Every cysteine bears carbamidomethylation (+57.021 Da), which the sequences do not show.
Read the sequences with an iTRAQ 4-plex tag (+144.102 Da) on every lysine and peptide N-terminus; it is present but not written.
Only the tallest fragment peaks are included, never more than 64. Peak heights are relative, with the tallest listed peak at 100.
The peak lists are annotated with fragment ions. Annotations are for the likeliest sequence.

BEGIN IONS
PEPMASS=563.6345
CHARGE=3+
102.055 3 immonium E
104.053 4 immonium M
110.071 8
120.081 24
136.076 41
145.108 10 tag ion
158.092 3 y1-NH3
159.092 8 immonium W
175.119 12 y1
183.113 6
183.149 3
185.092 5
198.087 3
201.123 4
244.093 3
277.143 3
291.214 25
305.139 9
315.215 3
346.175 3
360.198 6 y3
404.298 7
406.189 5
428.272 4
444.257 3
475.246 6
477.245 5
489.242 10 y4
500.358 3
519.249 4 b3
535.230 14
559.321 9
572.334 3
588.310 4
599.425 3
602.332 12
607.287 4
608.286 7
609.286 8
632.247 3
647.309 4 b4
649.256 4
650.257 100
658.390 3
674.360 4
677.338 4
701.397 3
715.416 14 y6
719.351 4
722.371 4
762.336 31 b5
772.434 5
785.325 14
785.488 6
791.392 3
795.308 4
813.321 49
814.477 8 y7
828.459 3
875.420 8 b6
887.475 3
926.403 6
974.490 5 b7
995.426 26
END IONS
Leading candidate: MGWQDIVLLEQGR - 99%
Chemical formula: C72[13C]3H121N20[15N]O21S
Theoretical neutral mass: 1687.8838 Da
Intensity explained: 21%
Cleavages seen: 8 of 12
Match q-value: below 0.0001
Protein: Pyruvate dehydrogenase phosphatase regulatory subunit, mitochondrial (Pdpr, Q7TSQ8)
Protein positions: 63-75
Organism: Mus musculus
Measured neutral mass: 1687.882 Da

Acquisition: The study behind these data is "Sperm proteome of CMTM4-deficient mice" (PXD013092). The sample was taken from Mus musculus. Sample details: material: sperm; itraq mix: Cmtm4 knockout and wild type. The sample was digested using trypsin. Instrument of acquisition: Q Exactive.